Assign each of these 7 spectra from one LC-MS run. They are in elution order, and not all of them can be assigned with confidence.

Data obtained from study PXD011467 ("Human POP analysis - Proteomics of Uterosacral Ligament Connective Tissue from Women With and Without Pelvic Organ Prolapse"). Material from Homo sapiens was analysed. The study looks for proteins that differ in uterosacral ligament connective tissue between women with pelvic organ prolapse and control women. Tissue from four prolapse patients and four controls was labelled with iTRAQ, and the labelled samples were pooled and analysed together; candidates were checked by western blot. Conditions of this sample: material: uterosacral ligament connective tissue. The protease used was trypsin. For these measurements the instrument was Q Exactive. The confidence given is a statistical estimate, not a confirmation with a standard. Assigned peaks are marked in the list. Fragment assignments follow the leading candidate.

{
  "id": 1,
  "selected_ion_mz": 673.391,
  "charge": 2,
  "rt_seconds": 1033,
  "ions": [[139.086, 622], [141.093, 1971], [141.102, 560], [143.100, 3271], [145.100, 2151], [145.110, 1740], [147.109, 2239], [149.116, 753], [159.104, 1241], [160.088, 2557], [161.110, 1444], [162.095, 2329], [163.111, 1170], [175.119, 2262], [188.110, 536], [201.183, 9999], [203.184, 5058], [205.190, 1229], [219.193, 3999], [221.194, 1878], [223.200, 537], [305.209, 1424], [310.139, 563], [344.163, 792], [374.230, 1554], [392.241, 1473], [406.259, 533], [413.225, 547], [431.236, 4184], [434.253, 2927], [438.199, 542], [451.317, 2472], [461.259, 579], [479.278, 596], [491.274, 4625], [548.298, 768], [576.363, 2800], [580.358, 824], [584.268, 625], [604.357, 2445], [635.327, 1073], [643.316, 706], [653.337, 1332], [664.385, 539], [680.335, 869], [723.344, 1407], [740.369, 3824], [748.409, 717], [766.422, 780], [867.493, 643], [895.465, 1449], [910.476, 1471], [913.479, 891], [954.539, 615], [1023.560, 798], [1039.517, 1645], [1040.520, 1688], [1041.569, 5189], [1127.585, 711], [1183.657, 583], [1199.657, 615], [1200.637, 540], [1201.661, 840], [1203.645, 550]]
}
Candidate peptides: no reliable match
Part of the spectrum fits: [+304.2054]-EGIPPDQQR/2 at m/z 672.36, with y1+ at 175.119, y3+ at 431.236, b2+ at 491.274, b3+ at 604.357, y5+ at 643.316, y6+ at 740.369, y8+ at 910.476

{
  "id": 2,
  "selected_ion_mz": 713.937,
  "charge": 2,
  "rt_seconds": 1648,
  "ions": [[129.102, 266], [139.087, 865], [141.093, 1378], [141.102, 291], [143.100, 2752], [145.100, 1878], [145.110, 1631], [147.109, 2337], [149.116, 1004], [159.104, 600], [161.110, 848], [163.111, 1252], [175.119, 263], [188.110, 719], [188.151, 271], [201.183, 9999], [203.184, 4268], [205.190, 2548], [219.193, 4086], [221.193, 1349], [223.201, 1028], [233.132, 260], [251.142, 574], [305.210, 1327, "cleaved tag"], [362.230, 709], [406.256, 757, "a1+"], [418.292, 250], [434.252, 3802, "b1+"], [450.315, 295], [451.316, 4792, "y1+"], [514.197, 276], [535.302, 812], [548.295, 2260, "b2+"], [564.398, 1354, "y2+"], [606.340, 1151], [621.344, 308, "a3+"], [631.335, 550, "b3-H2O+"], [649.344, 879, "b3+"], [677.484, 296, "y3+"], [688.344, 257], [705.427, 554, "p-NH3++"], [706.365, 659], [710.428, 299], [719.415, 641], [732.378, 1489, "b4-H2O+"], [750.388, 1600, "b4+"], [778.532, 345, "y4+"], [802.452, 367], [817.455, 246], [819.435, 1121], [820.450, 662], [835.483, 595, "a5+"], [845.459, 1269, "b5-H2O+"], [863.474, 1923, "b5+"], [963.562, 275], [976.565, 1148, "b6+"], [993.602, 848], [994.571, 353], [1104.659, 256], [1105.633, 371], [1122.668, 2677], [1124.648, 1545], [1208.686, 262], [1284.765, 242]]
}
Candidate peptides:
#1 [+304.2054]-ENTTLLK[+304.2054], probability 0.85
Elemental formula: C49[13C]14H111N15[15N]2O19 | Bond coverage: 6 of 6 | Species: Homo sapiens

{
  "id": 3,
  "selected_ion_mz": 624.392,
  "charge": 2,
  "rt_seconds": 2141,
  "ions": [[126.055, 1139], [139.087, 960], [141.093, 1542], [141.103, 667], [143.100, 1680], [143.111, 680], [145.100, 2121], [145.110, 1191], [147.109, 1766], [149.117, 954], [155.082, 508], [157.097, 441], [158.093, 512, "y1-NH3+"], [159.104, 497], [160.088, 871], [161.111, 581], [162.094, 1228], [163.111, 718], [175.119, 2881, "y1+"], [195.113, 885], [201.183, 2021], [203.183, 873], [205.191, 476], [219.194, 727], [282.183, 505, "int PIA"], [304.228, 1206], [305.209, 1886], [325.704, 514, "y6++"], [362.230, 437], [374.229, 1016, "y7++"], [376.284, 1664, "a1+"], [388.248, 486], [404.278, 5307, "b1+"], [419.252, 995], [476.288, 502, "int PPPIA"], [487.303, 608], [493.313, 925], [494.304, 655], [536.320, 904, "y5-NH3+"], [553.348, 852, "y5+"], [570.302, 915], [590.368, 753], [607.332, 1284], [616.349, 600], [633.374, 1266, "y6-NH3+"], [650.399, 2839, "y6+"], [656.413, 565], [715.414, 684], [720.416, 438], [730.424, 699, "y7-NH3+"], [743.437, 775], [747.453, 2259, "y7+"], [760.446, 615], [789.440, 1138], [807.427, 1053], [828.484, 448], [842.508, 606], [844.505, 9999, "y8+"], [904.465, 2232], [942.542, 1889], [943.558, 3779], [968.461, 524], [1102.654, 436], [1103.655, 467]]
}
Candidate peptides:
#1 [+304.2054]-VPPPPPIAR, probability 0.80
Another precursor seems to contribute: [+304.2054]-STGGISVPGPM[+15.9949]GPSGPR/3 at m/z 625.33, with y6+ at 570.302, b4+ at 607.332, b5+ at 720.416, y10+ at 968.461

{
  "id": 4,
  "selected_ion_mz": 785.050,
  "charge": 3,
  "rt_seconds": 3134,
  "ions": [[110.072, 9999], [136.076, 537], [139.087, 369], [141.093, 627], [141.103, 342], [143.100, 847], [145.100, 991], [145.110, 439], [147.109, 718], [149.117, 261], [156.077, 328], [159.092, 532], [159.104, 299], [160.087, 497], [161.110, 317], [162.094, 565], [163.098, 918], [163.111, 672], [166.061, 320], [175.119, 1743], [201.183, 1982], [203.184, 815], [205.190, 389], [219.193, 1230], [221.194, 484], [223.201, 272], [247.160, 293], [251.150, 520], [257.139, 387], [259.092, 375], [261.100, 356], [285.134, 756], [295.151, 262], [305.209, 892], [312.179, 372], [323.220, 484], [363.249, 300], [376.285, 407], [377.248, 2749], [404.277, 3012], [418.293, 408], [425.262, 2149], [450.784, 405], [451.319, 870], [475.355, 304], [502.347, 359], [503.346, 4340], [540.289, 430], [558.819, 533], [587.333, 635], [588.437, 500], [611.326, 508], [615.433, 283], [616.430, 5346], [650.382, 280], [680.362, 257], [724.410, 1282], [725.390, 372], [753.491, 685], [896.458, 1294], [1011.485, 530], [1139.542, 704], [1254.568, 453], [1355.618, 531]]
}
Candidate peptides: no confident match

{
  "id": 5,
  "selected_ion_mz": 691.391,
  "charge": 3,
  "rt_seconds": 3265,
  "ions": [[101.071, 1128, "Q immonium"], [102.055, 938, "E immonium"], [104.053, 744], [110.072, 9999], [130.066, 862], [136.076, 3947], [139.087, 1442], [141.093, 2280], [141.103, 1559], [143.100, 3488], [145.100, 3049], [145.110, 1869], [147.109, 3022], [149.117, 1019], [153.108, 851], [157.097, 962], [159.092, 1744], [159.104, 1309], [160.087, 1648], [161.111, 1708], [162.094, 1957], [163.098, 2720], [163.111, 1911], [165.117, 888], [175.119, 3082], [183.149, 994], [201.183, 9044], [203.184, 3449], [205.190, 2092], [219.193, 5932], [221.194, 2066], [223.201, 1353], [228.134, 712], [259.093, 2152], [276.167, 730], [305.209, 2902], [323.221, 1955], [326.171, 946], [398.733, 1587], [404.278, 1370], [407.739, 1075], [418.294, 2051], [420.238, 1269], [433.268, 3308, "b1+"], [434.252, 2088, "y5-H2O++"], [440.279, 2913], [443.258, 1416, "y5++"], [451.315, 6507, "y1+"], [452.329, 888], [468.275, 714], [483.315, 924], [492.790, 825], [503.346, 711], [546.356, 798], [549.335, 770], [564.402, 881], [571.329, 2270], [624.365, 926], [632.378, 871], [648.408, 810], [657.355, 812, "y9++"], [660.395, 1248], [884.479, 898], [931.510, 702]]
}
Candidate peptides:
#1 [+304.2054]-QAAALTRNGGTFEK[+304.2054], probability 0.35

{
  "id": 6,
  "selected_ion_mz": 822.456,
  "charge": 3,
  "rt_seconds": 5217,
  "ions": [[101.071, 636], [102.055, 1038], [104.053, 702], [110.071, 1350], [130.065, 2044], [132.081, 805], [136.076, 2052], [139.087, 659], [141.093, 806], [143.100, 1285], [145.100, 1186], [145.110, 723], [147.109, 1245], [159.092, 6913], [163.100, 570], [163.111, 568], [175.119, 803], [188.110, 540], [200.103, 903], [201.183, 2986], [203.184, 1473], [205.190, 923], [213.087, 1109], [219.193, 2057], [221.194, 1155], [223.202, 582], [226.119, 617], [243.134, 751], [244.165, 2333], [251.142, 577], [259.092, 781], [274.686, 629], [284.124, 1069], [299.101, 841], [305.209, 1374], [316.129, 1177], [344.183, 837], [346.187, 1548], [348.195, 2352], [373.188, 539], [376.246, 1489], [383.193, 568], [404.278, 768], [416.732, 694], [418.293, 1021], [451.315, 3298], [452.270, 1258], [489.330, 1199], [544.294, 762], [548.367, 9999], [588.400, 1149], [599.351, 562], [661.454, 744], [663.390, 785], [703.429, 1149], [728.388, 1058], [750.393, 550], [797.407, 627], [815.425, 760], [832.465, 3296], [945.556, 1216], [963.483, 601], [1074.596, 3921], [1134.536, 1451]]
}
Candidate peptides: unassigned

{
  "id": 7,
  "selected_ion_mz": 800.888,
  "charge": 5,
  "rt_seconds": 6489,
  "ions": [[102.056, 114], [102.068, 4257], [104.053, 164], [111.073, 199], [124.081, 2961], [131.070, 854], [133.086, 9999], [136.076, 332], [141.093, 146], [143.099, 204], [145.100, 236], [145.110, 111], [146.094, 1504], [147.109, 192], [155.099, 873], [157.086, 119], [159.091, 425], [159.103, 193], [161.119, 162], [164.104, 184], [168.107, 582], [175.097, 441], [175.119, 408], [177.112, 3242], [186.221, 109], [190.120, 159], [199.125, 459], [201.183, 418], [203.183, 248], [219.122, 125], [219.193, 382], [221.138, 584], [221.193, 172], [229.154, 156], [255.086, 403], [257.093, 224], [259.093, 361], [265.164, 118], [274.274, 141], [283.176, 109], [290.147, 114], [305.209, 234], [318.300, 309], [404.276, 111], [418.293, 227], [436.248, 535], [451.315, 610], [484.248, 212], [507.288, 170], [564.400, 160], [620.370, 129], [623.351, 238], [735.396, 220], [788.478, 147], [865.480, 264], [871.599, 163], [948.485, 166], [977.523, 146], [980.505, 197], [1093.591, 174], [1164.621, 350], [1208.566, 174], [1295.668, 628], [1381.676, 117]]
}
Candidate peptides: no reliable match
Part of the spectrum fits: [+304.2054]-MALDIEIATYR/2 at m/z 800.44, with y1+ at 175.119, b2+ at 507.288, b3+ at 620.370, y5+ at 623.351, b4+ at 735.396, y7+ at 865.480, b6+ at 977.523, y8+ at 980.505, y9+ at 1093.591, y10+ at 1164.621